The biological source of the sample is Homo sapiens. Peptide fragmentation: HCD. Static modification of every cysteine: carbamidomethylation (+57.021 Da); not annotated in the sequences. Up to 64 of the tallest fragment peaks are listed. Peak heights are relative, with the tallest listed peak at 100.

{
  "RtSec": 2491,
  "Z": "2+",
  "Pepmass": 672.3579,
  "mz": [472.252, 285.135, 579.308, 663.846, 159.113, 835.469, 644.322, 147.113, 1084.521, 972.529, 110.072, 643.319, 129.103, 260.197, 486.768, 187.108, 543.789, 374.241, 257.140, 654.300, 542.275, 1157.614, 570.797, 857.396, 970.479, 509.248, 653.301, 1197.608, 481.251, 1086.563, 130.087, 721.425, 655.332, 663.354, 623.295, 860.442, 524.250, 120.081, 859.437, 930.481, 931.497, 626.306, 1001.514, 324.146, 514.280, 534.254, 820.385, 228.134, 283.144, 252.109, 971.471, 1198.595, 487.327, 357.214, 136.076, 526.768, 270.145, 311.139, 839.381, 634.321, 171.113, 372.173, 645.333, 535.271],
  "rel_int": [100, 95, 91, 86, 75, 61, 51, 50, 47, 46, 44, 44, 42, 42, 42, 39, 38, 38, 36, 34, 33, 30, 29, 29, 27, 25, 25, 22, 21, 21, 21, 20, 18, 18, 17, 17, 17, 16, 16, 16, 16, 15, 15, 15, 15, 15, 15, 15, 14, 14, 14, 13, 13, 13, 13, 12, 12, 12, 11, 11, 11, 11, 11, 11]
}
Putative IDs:
- SVANHNSFLNLK (99%)
PTMs: none | Precursor mass error: +1.4 ppm | Matched intensity: 61% | Protein: Rho-related GTP-binding protein RhoH (RHOH, Q15669) | Residues: 84-95 | Neutral mass: 1342.701 Da | Order taken from the database: S1-V2, S7-F8
Peak labels: 110.072 imm. H, 120.081 imm. F, 129.103 y1-H2O, 130.087 y1-NH3, 147.113 y1, 159.113 a2, 171.113 int VA, 187.108 b2, 228.134 int LN, 252.109 int NH, 260.197 y2, 357.214 y3-NH3, 374.241 y3, 481.251 a5, 486.768 y8^2, 487.327 y4, 509.248 b5, 534.254 b10-NH3^2, 535.271 y9-NH3^2, 543.789 y9^2, 570.797 y10-NH3^2, 579.308 y10^2, 623.295 b6, 663.354 precursor-H2O^2, 663.846 precursor-NH3^2, 721.425 y6, 835.469 y7, 839.381 b8-H2O, 857.396 b8, 970.479 b9, 972.529 y8, 1084.521 b10, 1086.563 y9, 1157.614 y10, 1197.608 b11